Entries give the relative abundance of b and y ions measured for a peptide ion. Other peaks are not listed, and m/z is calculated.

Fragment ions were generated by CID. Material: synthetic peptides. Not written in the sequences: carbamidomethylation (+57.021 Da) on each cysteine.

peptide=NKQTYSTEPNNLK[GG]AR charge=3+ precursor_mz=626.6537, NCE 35
243.145	3	b2
246.156	3	y2
371.204	3	b3
463.762	100	y7^2
472.251	2	b4
476.722	5	b8^2
488.294	15	y3
528.283	4	y8^2
578.807	3	y9^2
582.270	3	b10^2
601.378	8	y4
635.315	4	b5
695.833	5	b12^2
703.855	7	y11^2
715.421	7	y5
722.347	3	b6
754.379	5	y12^2
816.902	3	b13^2
818.408	6	y13^2
823.394	4	b7
829.464	3	y6
852.421	3	b14^2
882.455	1	y14^2
926.517	27	y7
952.437	27	b8
1055.559	1	y8

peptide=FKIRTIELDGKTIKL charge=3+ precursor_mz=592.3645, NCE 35
187.144	2	y3^2
260.197	9	y2
276.171	8	b2
330.226	17	y6^2
373.281	3	y3
380.247	9	b6^2
387.740	8	y7^2
389.255	8	b3
444.282	15	y8^2
444.769	26	b7^2
474.329	12	y4
501.311	32	b8^2
508.803	5	y9^2
545.356	6	b4
558.824	37	b9^2
565.345	6	y10^2
602.424	5	y5
615.869	5	y11^2
646.404	3	b5
651.382	14	b11^2
659.445	23	y6
693.919	17	y12^2
701.906	12	b12^2
750.461	100	y13^2
758.448	63	b13^2
759.488	18	b6
774.472	28	y7
814.509	12	y14^2
822.496	68	b14^2
887.556	14	y8
888.530	29	b7
1001.614	6	b8
1016.599	5	y9
1116.641	15	b9

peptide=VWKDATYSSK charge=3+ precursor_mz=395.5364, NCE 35
234.145	1	y2
242.624	4	y4^2
286.155	8	b2
293.148	2	y5^2
300.661	2	b5^2
321.177	10	y3
328.666	2	y6^2
351.184	4	b6^2
432.716	2	b7^2
450.227	41	y8^2
484.240	14	y4
529.277	2	b4
543.267	100	y9^2
585.288	3	y5
600.314	1	b5
701.362	2	b6
771.352	4	y7

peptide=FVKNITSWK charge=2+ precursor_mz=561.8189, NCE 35
247.144	16	b2
261.140	2	y4^2
333.192	9	y2
375.239	1	b3
420.224	25	y3
438.751	57	y7^2
488.285	15	y8^2
489.282	48	b4
521.272	39	y4
602.366	16	b5
634.356	60	y5
703.414	13	b6
748.399	1	y6
790.446	5	b7
876.494	100	y7
975.562	6	y8
976.525	12	b8